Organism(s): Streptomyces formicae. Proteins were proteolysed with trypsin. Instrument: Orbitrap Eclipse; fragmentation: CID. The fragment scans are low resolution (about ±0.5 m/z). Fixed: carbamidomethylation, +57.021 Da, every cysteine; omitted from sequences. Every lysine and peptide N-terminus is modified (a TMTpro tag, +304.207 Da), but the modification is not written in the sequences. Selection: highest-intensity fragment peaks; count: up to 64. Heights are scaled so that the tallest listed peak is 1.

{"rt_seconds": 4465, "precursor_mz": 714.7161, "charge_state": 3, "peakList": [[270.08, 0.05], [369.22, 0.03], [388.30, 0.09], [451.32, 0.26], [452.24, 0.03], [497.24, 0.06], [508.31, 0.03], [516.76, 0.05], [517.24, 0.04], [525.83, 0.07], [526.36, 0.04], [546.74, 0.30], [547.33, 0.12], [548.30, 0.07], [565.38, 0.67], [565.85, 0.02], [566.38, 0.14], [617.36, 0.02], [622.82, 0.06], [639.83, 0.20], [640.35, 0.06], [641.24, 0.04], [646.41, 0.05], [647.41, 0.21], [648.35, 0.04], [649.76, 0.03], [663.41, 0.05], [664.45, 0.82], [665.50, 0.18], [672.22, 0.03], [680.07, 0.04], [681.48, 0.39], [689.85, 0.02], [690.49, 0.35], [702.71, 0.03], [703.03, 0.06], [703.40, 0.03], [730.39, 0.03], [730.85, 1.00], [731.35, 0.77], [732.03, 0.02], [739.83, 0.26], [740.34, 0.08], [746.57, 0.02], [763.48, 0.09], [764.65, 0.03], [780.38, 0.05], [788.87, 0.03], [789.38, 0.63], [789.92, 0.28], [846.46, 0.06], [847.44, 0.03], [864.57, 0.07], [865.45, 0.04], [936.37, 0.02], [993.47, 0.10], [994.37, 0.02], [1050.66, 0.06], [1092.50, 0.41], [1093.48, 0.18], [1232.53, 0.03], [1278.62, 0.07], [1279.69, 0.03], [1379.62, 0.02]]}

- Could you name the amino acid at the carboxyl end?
  Lysine (K)

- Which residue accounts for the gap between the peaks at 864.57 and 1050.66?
  The separation is 186.09, consistent with tryptophan (W) at residue mass 186.08.

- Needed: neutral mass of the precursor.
  First m/z − 1.00728, then × 3: 2141.126 Da.

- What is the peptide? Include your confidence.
  - EGSGDDAGVWTVVNK - 99%

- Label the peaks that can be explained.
  451.32: y1+, 565.38: y2+, 664.45: y3+, 763.48: y4+, 864.57: y5+, 1050.66: y6+, 525.83: y6++, 936.37: b7+, 993.47: b8+, 497.24: b8++, 1092.50: b9+, 546.74: b9++, 1278.62: b10+, 1379.62: b11+, 690.49: b11++, 739.83: b12++, 789.38: b13++, 646.41: y3-H2O+, 647.41: y3-NH3+, 617.36: b4-H2O+, 681.48: b11-H2O++, 730.85: b12-H2O++, 780.38: b13-H2O++, 639.83: b10++ or y9++, 452.24: y1+ 13C, 648.35: y3-NH3+ 13C, 665.50: y3+ 13C, 764.65: y4+ 13C, 994.37: b8+ 13C, 1093.48: b9+ 13C, 1279.69: b10+ 13C

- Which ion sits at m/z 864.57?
  Peak at m/z 864.57, assigned y5+: the last 5 residues (TVVNK), charge 1+.

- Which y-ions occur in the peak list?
  y1, y2, y3, y4, y5 and y6.

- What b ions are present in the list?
  b7, b8, b9, b10, b11, b12 and b13.

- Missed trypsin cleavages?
  None present.